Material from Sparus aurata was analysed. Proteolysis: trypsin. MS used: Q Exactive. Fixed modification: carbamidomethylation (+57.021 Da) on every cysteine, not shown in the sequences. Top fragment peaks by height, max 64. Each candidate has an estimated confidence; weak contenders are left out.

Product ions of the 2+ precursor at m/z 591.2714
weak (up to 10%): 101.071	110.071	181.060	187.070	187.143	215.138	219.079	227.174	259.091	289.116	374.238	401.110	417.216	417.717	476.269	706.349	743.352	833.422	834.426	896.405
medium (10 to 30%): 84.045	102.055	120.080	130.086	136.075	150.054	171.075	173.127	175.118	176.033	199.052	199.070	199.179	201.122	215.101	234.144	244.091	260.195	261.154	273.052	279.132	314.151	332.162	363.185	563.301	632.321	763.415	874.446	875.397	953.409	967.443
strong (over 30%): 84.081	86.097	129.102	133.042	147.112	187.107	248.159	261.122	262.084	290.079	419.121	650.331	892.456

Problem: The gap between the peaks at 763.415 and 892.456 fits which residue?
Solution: They sit 129.041 apart, and that matches glutamate (E) (residue mass 129.043).

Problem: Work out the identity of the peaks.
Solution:
84.05	imm(E-H2O)
84.08	imm(K-NH3)
86.10	imm(L/I)
102.06	imm(E)
129.10	y1-H2O
130.09	y1-NH3
133.04	a1
147.11	y1
173.13	int(IS-CO)
201.12	int(IS)
248.16	y2
259.09	int(EE)
262.08	a2
290.08	b2
363.19	y3
401.11	b3-H2O
419.12	b3
476.27	y4
563.30	y5
632.32	y6-H2O
650.33	y6
763.42	y7
874.45	y8-H2O
892.46	y8

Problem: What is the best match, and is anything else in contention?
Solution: CEEISSIDTK (high)